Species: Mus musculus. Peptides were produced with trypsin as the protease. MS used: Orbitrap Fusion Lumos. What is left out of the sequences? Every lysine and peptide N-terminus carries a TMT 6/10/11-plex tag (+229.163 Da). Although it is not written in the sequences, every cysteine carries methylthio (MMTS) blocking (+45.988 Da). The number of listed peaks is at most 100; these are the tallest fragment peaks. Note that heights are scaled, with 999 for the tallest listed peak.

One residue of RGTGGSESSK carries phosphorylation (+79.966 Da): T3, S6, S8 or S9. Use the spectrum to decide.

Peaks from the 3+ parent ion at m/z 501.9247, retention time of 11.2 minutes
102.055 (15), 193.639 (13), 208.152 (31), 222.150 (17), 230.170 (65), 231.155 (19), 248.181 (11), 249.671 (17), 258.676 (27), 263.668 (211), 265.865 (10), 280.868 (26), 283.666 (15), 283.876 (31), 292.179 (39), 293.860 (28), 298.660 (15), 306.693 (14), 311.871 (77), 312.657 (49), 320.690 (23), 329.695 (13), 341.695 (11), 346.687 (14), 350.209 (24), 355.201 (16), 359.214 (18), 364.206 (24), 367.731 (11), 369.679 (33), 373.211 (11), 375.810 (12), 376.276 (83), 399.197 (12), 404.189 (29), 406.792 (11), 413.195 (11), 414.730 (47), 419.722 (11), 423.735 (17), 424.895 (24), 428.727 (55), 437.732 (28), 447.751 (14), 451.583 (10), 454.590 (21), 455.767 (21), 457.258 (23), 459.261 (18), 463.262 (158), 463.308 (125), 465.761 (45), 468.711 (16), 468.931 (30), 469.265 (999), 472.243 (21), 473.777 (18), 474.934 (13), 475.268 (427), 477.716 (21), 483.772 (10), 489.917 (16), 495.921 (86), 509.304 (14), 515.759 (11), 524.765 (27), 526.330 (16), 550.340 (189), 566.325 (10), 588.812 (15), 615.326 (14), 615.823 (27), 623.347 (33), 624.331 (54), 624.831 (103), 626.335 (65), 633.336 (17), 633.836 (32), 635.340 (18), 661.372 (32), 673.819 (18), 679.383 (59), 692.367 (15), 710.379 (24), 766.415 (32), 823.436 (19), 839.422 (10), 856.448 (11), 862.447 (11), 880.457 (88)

The ions b3(2+) at 312.657, b5(2+) at 369.679 and y7 at 880.457 fit T3 and not S6. The evidence from y3 at 550.340, y4 at 679.383 and y7 at 880.457 fits T3 and not S8. With the modification on T3 there is a fit to y2 at 463.308, y3 at 550.340 and y7 at 880.457; with it on S9 there is not. RGT[+79.9663]GGSESSK, with T3 as the site.

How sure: high
Peak annotations: 102.06 imm. E, 193.64 b1(2+), 222.15 b2(2+), 230.17 intact tag, 263.67 b3-H3PO4(2+), 292.18 b4-H3PO4(2+), 312.66 b3(2+), 320.69 b5-H3PO4(2+), 364.21 b6-H3PO4(2+), 369.68 b5(2+), 376.28 y1, 404.19 b6-H2O(2+), 413.20 b6(2+), 428.73 b7-H3PO4(2+), 463.31 y2, 468.71 b7-H2O(2+), 469.27 parent-H3PO4(3+), 472.24 b8-H3PO4(2+), 477.72 b7(2+), 495.92 parent-H2O(3+), 515.76 b9-H3PO4(2+), 526.33 b3-H3PO4, 550.34 y3, 661.37 y4-H2O, 679.38 y4, 766.42 y5, 823.44 y6, 856.45 b7-H3PO4, 862.45 y7-H2O, 880.46 y7